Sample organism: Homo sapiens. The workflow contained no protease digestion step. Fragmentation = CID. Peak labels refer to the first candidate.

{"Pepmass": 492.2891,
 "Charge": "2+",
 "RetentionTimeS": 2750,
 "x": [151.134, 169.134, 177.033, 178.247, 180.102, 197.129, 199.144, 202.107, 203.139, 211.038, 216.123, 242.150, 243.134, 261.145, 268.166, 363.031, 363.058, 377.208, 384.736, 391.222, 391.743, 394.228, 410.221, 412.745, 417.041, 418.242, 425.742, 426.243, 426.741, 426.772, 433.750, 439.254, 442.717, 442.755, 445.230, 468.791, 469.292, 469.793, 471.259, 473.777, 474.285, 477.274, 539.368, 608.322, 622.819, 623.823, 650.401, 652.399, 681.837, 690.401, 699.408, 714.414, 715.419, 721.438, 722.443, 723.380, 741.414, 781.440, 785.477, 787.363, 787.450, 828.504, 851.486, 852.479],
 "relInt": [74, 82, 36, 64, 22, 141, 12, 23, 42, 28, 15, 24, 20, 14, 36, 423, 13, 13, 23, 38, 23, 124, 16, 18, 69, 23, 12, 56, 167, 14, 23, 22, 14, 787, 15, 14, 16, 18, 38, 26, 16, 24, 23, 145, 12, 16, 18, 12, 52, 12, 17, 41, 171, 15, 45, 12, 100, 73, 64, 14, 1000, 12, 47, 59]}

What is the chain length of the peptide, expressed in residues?
9 residues.

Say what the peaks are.
mz,ion
169.134,a2
197.129,b2
203.139,y2
391.222,b7²⁺
394.228,y7²⁺
426.741,b8²⁺
433.750,y8-H2O²⁺
442.755,y8²⁺
650.401,b6
690.401,y6
781.440,b7
787.450,y7
852.479,b8

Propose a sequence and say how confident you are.
VPPSRLMAL, 0.99

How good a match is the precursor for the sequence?
m/z (calc) = 492.2890; error = +0.3 ppm.

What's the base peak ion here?
m/z 787.450 is y7: the last 7 residues (PSRLMAL), charge 1+.

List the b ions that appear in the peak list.
b2, b6, b7 and b8.

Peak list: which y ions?
y2, y6, y7 and y8.